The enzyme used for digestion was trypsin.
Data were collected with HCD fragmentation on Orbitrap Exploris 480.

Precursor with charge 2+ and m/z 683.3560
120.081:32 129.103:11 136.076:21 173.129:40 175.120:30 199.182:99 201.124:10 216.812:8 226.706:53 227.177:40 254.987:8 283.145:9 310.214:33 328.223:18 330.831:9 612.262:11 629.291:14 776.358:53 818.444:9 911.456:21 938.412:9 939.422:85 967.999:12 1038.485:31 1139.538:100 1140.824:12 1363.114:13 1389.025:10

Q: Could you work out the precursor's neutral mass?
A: 1364.697 Da, calculated as (m/z − 1.00728) × 2.

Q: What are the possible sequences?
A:
1. LITVYFC[+57.0215]FFR [0.99]

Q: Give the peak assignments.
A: 120.081 [Imm-F], 136.076 [Imm-Y], 173.129 [int TV-CO], 175.120 [y1], 199.182 [a2], 201.124 [int TV], 227.177 [b2], 310.214 [b3-H2O], 328.223 [b3], 612.262 [y4-NH3], 629.291 [y4], 776.358 [y5], 939.422 [y6], 1038.485 [y7], 1139.538 [y8]

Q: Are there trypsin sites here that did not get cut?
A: Count: 0.